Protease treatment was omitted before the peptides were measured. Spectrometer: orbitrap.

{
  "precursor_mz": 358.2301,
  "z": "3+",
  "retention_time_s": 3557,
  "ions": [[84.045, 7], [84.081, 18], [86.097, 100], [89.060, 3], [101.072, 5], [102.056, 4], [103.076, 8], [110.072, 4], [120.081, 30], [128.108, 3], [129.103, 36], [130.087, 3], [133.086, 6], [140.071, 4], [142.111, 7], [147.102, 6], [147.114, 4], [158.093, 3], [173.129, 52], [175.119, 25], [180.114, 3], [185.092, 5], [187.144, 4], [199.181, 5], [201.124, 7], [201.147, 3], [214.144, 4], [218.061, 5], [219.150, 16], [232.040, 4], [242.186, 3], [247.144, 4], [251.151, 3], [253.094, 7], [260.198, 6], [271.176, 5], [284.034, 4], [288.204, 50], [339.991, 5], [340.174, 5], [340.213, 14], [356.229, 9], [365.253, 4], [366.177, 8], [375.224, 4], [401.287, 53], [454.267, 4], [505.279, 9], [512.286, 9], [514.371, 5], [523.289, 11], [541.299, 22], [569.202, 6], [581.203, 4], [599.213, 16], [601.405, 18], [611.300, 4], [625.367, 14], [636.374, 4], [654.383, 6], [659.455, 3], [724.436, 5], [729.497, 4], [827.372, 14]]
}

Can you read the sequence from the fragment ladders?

Taking the precursor at m/z 358.2301 with its charge of 3+, we get a neutral mass of 1071.668 Da.

y ions in order from the C-terminus, measured from water plus a proton (19.018):
y1 175.119: +156.101 = R
y2 288.204: +113.085 = L/I
y3 401.287: +113.083 = L/I
y4 514.371: +113.084 = L/I
y5 601.405: +87.034 = S
y6 729.497: +128.092 = K
Subtract the last y ion from the whole peptide (MH+): 343.18 = a gap of unknown composition

Partial sequence: {343.18}KSLLLR. I and L are not distinguished.

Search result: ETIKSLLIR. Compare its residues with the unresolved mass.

- ETI: calculated 343.174, observed 343.18
Whole peptide: calculated 1071.665 Da, measured 1071.668.

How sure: 99%
Annotated peaks: 175.119 (y(1)); 288.204 (y(2)); 401.287 (y(3)); 201.147 (y(3)²⁺); 514.371 (y(4)); 601.405 (y(5)); 729.497 (y(6)); 365.253 (y(6)²⁺); 158.093 (y(1)-NH3); 271.176 (y(2)-NH3); 454.267 (b(4)-H2O); 541.299 (b(5)-H2O); 654.383 (b(6)-H2O); 102.056 (a(1)); 173.129 (int(SL-CO)); 201.124 (int(SL)); 242.186 (int(IK)); 84.045 (imm E-H2O); 84.081 (imm K-NH3); 86.097 (imm L/I)